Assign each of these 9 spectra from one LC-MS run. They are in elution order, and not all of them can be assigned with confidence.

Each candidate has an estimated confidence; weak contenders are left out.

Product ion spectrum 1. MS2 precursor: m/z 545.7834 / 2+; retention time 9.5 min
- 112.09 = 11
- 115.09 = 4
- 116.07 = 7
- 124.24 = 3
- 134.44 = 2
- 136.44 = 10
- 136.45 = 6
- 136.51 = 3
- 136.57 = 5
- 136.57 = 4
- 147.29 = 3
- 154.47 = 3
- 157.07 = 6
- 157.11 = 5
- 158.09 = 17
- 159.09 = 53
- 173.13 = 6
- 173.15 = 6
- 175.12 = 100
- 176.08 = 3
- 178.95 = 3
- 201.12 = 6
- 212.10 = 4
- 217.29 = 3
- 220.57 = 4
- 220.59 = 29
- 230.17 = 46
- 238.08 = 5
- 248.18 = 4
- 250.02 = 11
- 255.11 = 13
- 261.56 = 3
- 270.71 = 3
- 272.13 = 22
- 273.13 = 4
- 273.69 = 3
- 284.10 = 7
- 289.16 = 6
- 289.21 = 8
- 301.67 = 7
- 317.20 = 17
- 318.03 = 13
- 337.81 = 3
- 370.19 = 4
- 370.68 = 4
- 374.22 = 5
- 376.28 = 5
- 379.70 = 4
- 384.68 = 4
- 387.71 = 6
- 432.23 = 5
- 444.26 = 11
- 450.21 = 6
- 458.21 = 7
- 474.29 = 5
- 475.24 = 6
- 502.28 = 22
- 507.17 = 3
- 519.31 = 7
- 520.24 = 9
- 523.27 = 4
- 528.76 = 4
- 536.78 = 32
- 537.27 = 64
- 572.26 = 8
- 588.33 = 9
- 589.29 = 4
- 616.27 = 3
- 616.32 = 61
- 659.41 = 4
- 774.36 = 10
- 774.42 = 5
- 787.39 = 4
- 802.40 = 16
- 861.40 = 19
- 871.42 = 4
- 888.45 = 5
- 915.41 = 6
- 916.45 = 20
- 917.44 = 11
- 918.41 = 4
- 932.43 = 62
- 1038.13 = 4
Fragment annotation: 175.12 -> y_1 | 289.16 -> y_2 | 475.24 -> y_3 | 589.29 -> y_4 | 317.20 -> b_1 | 374.22 -> b_2 | 502.28 -> b_3 | 616.32 -> b_4 | 802.40 -> b_5 | 916.45 -> b_6 | 157.11 -> y_1-H2O | 158.09 -> y_1-NH3 | 272.13 -> y_2-NH3 | 458.21 -> y_3-NH3 | 572.26 -> y_4-NH3 | 289.21 -> a_1 | 474.29 -> a_3 | 588.33 -> a_4 | 888.45 -> a_6 | 536.78 -> prec-H2O^2 | 537.27 -> prec-NH3^2 | 112.09 -> immonium R-NH3 | 159.09 -> immonium W | 230.17 -> tag ion
Candidate: (+229.16)-SGQNWNR - 0.99

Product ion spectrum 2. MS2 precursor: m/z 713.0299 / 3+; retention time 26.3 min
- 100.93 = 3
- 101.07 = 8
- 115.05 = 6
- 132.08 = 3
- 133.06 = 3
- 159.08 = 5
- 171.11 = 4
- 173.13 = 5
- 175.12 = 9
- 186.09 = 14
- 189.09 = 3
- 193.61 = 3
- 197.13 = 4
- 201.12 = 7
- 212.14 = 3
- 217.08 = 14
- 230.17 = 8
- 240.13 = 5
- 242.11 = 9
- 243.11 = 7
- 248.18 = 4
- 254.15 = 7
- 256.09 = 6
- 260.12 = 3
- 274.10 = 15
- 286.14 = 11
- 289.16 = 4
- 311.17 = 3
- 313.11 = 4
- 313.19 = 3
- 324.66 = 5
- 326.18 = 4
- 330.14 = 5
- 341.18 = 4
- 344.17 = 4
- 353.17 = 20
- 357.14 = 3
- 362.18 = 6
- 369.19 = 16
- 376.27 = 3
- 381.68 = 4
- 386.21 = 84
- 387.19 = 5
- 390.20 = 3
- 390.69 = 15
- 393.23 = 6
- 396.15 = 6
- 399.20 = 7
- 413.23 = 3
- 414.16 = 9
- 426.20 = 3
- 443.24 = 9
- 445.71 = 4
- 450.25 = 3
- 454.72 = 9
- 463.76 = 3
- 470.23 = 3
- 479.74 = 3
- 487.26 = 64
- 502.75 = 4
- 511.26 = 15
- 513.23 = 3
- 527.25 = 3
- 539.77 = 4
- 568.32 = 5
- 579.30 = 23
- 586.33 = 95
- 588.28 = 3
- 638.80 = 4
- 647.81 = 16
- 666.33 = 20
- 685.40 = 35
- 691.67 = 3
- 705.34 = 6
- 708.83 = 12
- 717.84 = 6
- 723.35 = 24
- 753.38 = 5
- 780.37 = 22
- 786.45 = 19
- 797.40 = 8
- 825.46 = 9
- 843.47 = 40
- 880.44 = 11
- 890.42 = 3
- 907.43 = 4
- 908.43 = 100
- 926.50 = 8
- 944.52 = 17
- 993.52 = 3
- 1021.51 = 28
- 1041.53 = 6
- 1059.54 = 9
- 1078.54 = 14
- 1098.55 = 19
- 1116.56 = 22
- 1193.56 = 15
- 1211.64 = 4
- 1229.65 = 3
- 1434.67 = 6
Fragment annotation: 175.12 -> y_1 | 289.16 -> y_3 | 386.21 -> y_4 | 193.61 -> y_4^2 | 487.26 -> y_5 | 586.33 -> y_6 | 685.40 -> y_7 | 786.45 -> y_8 | 843.47 -> y_9 | 944.52 -> y_10 | 1059.54 -> y_11 | 1116.56 -> y_12 | 1229.65 -> y_13 | 393.23 -> b_1 | 450.25 -> b_2 | 579.30 -> b_3 | 666.33 -> b_4 | 723.35 -> b_5 | 780.37 -> b_6 | 908.43 -> b_7 | 1021.51 -> b_8 | 1078.54 -> b_9 | 1193.56 -> b_10 | 369.19 -> y_4-NH3 | 470.23 -> y_5-NH3 | 568.32 -> y_6-H2O | 825.46 -> y_9-H2O | 413.23 -> y_9-H2O^2 | 926.50 -> y_10-H2O | 463.76 -> y_10-H2O^2 | 1041.53 -> y_11-H2O | 1098.55 -> y_12-H2O | 1211.64 -> y_13-H2O | 705.34 -> b_5-H2O | 890.42 -> b_7-H2O | 1434.67 -> b_13-H2O | 880.44 -> a_7 | 993.52 -> a_8 | 115.05 -> internal GG | 159.08 -> internal TG | 171.11 -> internal LG | 173.13 -> internal TV-CO | 186.09 -> internal GQ | 189.09 -> internal ES-CO | 201.12 -> internal TV | 217.08 -> internal ES | 242.11 -> internal TGT-H2O | 243.11 -> internal GGQ | 256.09 -> internal GES-H2O | 260.12 -> internal TGT | 274.10 -> internal GES | 286.14 -> internal LGD | 330.14 -> internal SGGQ | 387.19 -> internal LGDT | 101.07 -> immonium Q | 230.17 -> tag ion
Candidate: (+229.16)-YGESGGQLGDTGTVVTPGGR - 0.99

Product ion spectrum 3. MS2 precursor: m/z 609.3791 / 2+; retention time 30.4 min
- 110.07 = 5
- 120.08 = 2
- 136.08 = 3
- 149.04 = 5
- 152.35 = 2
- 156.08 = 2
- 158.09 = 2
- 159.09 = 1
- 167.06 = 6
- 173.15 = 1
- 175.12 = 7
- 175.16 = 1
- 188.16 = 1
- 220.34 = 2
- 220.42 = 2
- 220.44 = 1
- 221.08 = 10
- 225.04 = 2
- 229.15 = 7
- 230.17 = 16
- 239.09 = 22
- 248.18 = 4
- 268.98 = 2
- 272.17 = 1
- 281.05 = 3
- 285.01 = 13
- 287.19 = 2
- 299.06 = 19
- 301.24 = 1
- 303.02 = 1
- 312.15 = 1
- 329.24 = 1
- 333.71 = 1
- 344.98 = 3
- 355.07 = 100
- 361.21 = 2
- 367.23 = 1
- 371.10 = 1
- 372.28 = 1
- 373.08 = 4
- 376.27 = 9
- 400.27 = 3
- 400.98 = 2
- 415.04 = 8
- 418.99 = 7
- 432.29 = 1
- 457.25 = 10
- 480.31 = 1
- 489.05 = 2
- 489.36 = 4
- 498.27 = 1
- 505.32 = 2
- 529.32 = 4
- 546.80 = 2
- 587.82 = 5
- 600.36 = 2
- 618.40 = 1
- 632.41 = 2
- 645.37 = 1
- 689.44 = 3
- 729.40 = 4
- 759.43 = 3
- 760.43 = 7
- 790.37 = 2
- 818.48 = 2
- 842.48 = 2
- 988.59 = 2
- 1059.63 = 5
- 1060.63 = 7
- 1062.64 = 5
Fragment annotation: 376.27 -> y_1 | 489.36 -> y_2 | 618.40 -> y_3 | 689.44 -> y_4 | 818.48 -> y_5 | 287.19 -> b_1 | 400.27 -> b_2 | 529.32 -> b_3 | 729.40 -> b_5 | 842.48 -> b_6 | 372.28 -> a_2 | 230.17 -> tag ion
Candidate: (+229.16)-GIEAELK(+229.16) - 0.85

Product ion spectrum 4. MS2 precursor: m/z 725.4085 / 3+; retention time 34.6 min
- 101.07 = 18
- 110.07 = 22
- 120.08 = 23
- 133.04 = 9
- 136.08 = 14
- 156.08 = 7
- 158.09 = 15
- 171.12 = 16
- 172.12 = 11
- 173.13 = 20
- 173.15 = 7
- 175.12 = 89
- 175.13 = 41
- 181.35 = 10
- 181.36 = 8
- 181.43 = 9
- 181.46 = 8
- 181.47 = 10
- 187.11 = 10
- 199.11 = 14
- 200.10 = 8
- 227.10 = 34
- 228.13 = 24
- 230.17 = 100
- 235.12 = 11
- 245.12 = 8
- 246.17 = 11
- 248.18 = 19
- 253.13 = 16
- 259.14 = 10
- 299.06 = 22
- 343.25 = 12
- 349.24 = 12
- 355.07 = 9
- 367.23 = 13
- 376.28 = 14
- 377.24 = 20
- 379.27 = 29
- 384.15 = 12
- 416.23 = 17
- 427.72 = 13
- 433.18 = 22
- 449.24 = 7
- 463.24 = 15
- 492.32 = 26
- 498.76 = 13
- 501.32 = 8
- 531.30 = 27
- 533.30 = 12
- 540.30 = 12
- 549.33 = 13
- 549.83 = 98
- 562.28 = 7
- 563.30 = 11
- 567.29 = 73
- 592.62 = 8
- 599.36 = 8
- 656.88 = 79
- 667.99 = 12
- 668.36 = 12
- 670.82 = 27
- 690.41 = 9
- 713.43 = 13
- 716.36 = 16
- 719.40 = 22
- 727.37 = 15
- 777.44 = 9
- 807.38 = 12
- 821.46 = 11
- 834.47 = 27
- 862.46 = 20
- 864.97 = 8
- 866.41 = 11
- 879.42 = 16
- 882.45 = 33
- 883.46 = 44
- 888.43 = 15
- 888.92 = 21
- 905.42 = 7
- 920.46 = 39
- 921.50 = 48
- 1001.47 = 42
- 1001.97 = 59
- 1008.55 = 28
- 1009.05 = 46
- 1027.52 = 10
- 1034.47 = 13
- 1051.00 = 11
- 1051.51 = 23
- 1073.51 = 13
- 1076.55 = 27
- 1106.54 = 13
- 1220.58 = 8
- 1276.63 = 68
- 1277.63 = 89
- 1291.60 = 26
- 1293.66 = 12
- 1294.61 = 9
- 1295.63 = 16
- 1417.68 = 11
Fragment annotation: 175.12 -> y_1 | 533.30 -> y_5 | 862.46 -> y_8 | 1076.55 -> y_10 | 1417.68 -> y_13 | 379.27 -> b_3^2 | 492.32 -> b_5^2 | 549.83 -> b_6^2 | 599.36 -> b_7^2 | 656.88 -> b_8^2 | 713.43 -> b_9^2 | 821.46 -> b_11^2 | 864.97 -> b_12^2 | 158.09 -> y_1-NH3 | 245.12 -> y_2-NH3 | 719.40 -> prec-H2O^3 | 230.17 -> tag ion
Candidate: (+229.16)-GLK(+229.16)PEDVDISESALSR - 0.98

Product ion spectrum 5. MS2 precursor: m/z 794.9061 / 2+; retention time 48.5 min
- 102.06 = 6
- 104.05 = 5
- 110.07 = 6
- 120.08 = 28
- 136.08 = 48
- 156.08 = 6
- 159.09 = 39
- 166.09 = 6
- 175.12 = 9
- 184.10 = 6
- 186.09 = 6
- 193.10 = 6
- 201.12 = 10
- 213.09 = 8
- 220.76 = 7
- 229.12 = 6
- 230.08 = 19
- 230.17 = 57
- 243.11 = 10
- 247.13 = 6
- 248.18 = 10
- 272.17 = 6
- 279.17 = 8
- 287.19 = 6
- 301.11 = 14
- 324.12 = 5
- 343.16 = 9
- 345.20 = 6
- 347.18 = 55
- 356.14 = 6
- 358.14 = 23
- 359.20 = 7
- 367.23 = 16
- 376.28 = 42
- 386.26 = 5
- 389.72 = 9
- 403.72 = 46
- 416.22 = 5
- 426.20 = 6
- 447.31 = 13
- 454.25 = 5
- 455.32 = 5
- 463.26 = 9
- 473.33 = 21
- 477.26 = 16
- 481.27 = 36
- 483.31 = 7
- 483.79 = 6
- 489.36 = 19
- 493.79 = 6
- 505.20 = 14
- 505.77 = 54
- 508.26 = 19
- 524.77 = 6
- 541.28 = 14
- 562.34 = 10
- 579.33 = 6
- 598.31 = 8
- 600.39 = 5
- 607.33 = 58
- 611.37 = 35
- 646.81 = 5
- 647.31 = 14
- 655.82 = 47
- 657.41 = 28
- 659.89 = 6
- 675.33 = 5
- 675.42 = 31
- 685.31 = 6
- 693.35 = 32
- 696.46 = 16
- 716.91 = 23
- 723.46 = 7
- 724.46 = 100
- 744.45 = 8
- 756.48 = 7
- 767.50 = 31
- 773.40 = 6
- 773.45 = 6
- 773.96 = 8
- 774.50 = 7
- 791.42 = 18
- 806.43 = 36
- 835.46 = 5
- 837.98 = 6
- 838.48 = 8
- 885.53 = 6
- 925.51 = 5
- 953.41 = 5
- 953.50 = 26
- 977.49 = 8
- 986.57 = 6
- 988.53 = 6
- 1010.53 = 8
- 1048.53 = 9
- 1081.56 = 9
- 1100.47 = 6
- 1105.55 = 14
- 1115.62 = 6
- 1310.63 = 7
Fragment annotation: 166.09 -> y_1 | 279.17 -> y_2 | 367.23 -> b_1 | 481.27 -> b_2 | 693.35 -> b_4 | 806.43 -> b_5 | 953.50 -> b_6 | 477.26 -> b_6^2 | 1010.53 -> b_7 | 505.77 -> b_7^2 | 1081.56 -> b_8 | 541.28 -> b_8^2 | 598.31 -> b_9^2 | 1310.63 -> b_10 | 655.82 -> b_10^2 | 463.26 -> b_2-H2O | 646.81 -> b_10-H2O^2 | 647.31 -> b_10-NH3^2 | 925.51 -> a_6 | 243.11 -> internal GAN | 301.11 -> internal AND | 343.16 -> internal NDL | 358.14 -> internal GAND | 110.07 -> immonium H | 120.08 -> immonium F | 230.17 -> tag ion
Candidate: (+229.16)-HNPDLFGANDLF - 0.99

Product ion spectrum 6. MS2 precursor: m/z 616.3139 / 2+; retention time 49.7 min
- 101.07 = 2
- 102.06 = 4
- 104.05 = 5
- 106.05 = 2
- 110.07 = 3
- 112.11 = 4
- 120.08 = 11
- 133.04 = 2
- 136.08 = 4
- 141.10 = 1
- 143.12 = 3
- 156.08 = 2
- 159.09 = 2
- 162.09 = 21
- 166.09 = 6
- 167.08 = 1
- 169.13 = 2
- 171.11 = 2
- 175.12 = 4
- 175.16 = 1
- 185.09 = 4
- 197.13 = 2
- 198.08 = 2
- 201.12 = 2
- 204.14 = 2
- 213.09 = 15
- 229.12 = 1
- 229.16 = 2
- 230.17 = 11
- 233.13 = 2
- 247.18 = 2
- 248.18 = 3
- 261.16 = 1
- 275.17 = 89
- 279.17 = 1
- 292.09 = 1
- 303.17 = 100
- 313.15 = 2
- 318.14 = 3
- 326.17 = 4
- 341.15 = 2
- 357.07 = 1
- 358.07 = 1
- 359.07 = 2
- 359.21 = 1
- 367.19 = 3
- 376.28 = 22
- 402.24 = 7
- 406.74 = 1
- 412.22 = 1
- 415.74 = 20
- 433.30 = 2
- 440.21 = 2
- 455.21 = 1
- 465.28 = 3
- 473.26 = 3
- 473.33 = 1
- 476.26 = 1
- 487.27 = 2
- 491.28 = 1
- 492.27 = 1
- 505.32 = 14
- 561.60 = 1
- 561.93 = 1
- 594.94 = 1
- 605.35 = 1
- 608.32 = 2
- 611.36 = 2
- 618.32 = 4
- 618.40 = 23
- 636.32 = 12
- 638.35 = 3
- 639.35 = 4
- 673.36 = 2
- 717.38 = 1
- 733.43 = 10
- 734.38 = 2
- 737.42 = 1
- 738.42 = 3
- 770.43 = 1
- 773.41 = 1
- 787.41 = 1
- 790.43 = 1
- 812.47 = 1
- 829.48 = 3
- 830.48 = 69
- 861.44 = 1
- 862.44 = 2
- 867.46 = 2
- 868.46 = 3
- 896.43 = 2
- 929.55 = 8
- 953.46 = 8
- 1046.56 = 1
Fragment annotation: 166.09 -> y_1 | 279.17 -> y_2 | 359.21 -> b_1 | 473.26 -> b_2 | 636.32 -> b_3 | 896.43 -> b_5 | 953.46 -> b_6 | 261.16 -> y_2-H2O | 608.32 -> a_3 | 102.06 -> immonium E | 120.08 -> immonium F | 136.08 -> immonium Y | 230.17 -> tag ion
Candidate: (+229.16)-ENYPYGLF - 0.75

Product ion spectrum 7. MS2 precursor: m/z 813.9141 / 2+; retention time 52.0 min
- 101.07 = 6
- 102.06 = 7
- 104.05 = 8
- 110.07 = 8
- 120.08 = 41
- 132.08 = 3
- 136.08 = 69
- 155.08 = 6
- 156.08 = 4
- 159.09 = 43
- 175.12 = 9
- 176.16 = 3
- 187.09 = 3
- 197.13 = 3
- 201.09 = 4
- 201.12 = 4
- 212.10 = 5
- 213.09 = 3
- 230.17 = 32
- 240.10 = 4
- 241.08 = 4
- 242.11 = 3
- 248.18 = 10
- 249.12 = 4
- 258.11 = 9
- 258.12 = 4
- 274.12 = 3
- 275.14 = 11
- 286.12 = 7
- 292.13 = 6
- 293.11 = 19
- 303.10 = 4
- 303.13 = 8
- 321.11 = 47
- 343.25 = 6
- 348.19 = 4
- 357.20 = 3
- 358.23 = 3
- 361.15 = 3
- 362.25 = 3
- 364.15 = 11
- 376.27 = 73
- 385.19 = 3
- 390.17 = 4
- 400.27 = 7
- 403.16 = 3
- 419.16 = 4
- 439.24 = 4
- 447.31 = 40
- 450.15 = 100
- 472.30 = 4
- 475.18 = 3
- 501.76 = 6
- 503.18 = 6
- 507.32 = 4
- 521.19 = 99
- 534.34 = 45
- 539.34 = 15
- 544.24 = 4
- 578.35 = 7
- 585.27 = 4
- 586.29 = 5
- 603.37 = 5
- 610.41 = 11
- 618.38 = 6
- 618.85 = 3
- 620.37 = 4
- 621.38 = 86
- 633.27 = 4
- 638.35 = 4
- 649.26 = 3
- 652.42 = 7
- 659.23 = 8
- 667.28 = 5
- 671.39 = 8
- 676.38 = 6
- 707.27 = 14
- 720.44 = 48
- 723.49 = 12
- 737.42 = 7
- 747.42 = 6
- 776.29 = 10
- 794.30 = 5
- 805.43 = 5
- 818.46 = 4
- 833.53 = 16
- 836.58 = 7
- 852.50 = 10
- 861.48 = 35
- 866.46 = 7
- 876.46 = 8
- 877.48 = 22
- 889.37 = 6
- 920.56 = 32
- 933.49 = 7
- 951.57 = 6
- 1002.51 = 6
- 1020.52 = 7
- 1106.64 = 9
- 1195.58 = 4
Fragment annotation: 376.27 -> y_1 | 507.32 -> y_2 | 578.35 -> y_3 | 861.48 -> y_5 | 419.16 -> b_4 | 667.28 -> b_6 | 286.12 -> b_3-H2O | 649.26 -> b_6-H2O | 104.05 -> immonium M | 120.08 -> immonium F | 159.09 -> immonium W | 230.17 -> tag ion
Candidate: VGM(+15.99)DTFVPWAMK(+229.16) - 0.55

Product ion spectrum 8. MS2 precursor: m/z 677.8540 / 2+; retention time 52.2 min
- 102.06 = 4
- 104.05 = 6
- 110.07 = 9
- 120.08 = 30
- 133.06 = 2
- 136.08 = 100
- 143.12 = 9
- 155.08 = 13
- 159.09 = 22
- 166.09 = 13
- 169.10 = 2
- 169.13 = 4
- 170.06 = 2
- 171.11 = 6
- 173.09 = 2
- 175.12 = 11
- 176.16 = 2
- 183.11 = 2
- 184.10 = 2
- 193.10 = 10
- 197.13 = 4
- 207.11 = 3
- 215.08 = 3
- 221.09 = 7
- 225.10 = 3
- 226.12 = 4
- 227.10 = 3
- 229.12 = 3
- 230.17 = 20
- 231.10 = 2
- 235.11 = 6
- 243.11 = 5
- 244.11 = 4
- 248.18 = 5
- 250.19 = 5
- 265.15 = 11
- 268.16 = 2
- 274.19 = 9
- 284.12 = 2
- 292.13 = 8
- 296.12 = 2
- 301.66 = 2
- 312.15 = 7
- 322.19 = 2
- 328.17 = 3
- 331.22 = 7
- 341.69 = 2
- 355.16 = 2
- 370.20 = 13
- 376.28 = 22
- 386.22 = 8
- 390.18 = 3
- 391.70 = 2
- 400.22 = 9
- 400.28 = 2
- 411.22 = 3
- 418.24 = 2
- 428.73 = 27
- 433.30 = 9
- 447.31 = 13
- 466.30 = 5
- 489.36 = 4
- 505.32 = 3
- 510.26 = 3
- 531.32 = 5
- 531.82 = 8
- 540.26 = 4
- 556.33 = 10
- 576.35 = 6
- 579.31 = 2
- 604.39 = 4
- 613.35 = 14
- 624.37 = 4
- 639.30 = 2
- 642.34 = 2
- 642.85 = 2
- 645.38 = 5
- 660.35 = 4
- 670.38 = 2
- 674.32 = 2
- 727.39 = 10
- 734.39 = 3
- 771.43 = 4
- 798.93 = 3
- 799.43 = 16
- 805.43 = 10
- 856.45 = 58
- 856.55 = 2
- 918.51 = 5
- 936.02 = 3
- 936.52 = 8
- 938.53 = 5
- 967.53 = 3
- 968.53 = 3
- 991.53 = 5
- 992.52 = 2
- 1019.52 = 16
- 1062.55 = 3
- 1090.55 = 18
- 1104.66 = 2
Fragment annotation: 166.09 -> y_1 | 265.15 -> y_2 | 331.22 -> b_1 | 556.33 -> b_3 | 613.35 -> b_4 | 799.43 -> b_5 | 856.45 -> b_6 | 1019.52 -> b_7 | 1090.55 -> b_8 | 400.28 -> a_2 | 771.43 -> a_5 | 1062.55 -> a_8 | 143.12 -> internal AV-CO | 171.11 -> internal AV | 193.10 -> internal GY-CO | 207.11 -> internal YA-CO | 221.09 -> internal GY | 226.12 -> internal PQ | 235.11 -> internal YA | 244.11 -> internal GW | 292.13 -> internal GYA | 120.08 -> immonium F | 136.08 -> immonium Y | 159.09 -> immonium W | 230.17 -> tag ion
Candidate: (+229.16)-TPQGWGYAVF - 0.99

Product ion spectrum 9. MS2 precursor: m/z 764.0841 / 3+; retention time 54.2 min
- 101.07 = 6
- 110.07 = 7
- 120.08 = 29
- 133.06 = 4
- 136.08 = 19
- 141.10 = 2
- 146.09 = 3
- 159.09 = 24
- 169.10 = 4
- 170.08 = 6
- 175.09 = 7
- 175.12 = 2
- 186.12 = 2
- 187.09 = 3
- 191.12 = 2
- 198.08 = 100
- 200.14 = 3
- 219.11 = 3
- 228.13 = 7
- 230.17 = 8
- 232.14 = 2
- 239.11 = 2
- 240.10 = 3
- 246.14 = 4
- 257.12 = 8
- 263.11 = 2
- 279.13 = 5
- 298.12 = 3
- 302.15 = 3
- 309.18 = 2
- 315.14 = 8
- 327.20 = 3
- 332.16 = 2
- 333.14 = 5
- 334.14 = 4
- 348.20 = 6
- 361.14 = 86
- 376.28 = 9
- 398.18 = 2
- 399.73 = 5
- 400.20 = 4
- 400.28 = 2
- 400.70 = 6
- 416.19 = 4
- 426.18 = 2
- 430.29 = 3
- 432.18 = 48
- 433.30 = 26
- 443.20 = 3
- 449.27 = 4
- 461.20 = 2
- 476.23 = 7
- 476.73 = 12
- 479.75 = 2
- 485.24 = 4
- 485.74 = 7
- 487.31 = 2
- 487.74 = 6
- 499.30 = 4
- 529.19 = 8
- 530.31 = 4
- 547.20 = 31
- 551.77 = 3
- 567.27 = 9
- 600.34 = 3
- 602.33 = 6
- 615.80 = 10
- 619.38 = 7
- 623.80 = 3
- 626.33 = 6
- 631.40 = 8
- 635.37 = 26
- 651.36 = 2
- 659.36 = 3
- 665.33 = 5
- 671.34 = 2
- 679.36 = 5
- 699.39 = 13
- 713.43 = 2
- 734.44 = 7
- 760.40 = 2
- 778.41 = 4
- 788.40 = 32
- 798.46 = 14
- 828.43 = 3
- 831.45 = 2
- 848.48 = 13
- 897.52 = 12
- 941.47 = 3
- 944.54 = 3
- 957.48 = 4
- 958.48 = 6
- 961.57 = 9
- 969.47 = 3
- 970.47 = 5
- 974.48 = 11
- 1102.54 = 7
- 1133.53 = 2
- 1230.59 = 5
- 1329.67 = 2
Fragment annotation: 376.28 -> y_1 | 433.30 -> y_2 | 635.37 -> y_3 | 734.44 -> y_4 | 848.48 -> y_5 | 961.57 -> y_6 | 400.28 -> b_2 | 487.31 -> b_3 | 602.33 -> b_4 | 659.36 -> b_5 | 788.40 -> b_6 | 974.48 -> b_7 | 1102.54 -> b_8 | 1230.59 -> b_9 | 1329.67 -> b_10 | 831.45 -> y_5-NH3 | 944.54 -> y_6-NH3 | 760.40 -> a_6 | 327.20 -> internal VLN | 416.19 -> internal NVW(+15.99) | 443.20 -> internal WQQ | 101.07 -> immonium Q | 159.09 -> immonium W | 230.17 -> tag ion
Candidate: (+229.16)-GLSDGEWQQVLNVW(+15.99)GK(+229.16) - 0.75

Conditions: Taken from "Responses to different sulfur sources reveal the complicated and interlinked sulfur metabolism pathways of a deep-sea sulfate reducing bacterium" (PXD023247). Sample origin: Oceanidesulfovibrio marinus. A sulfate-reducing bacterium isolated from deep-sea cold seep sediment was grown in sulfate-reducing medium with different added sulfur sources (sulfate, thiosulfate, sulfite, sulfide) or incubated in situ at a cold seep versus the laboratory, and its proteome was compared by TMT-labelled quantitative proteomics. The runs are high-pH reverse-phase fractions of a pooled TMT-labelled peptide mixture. Conditions of this sample: run type: fraction series; strain: CS1; material: cells. The proteins were cleaved with trypsin. Instrument used: Q Exactive Plus. Fragmentation used: HCD.